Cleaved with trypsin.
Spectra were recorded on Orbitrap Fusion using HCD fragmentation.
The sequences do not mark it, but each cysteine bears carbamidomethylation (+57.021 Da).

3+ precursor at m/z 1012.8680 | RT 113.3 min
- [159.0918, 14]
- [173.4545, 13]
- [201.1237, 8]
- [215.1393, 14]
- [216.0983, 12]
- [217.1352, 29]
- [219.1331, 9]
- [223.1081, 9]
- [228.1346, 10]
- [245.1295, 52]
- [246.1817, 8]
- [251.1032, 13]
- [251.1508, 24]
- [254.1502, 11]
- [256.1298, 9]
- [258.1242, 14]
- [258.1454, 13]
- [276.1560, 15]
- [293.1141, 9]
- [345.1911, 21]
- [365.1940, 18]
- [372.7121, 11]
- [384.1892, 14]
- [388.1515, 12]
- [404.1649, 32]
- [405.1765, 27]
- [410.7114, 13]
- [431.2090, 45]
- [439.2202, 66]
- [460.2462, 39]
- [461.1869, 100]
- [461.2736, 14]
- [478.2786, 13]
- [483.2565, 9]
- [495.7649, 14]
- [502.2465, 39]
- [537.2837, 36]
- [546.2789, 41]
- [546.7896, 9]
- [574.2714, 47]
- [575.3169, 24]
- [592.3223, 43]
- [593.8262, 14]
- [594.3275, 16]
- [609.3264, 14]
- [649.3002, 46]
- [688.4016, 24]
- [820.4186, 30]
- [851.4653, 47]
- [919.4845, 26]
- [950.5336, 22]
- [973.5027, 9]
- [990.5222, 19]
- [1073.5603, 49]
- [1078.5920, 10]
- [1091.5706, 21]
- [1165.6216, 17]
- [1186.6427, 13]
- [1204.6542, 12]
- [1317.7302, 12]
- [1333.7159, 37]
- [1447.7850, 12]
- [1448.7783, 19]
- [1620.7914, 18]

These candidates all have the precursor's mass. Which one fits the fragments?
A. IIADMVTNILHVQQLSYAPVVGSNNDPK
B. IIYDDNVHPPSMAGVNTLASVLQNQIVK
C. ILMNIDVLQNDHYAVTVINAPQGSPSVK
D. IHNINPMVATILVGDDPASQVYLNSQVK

The answer is D.

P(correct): 0.99
Annotation:
215.1393 int(TI)
216.0983 int(SQ)
228.1346 int(NI)
246.1817 y2
251.1508 b2
256.1298 int(PAS)
345.1911 b6++
365.1940 b3
384.1892 int(PASQ)
410.7114 b7++
460.2462 b8++
461.2736 y4
478.2786 b4
483.2565 int(PASQV)
495.7649 b9++
537.2837 b10-H2O++
575.3169 y5
592.3223 b5
593.8262 b11-H2O++
594.3275 b11-H2O++ isotope
688.4016 y6
820.4186 b7
851.4653 y7
919.4845 b8
950.5336 y8
990.5222 b9
1073.5603 b10-H2O
1078.5920 y9
1091.5706 b10
1165.6216 y10
1186.6427 b11-H2O
1204.6542 b11
1317.7302 b12
1333.7159 y12
1620.7914 y15